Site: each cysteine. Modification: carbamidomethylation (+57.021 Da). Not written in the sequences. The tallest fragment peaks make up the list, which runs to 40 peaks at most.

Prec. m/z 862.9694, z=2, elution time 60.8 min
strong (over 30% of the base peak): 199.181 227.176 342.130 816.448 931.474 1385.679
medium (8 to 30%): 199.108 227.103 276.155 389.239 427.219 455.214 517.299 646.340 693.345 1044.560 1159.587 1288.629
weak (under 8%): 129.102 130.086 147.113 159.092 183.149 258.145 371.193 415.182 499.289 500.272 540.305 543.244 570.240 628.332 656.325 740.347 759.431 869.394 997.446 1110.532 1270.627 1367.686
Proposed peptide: ILLPEDIN[+0.9840]GLEQLEK
Confidence in the match: high
Close rivals: nothing close
Modifications: deamidation on N8; Monoisotopic mass: 1723.9244 Da; Precursor mass error: -0.1 ppm; Explained intensity: 90%; Taxon: Homo sapiens
Peak annotations: 129.102 (y1-H2O+) | 130.086 (y1-NH3+) | 147.113 (y1+) | 199.108 (internal-PE-CO) | 199.181 (a2+) | 227.103 (internal-PE) | 227.176 (b2+) | 258.145 (y2-H2O+) | 276.155 (y2+) | 342.130 (internal-PED) | 371.193 (internal-LEQ) | 389.239 (y3+) | 415.182 (internal-N[+0.9840]GLE) | 455.214 (internal-LPED) | 499.289 (y4-H2O+) | 500.272 (y4-NH3+) | 517.299 (y4+) | 570.240 (internal-PEDIN[+0.9840]) | 628.332 (y5-H2O+) | 646.340 (y5+) | 693.345 (y12++) | 759.431 (y6+) | 816.448 (y7+) | 931.474 (y8+) | 1044.560 (y9+) | 1159.587 (y10+) | 1270.627 (y11-H2O+) | 1288.629 (y11+) | 1385.679 (y12+)

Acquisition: In terms of species, the sample is from Homo sapiens. Conditions of this sample: clinical group: histologically normal; time: adult; material: monocytes; extract: basic reversed-phase peptide fractionation; method: basic reversed-phase fractionation, LTQ Orbitrap Elite; fraction: 10. Fragmentation technique: HCD.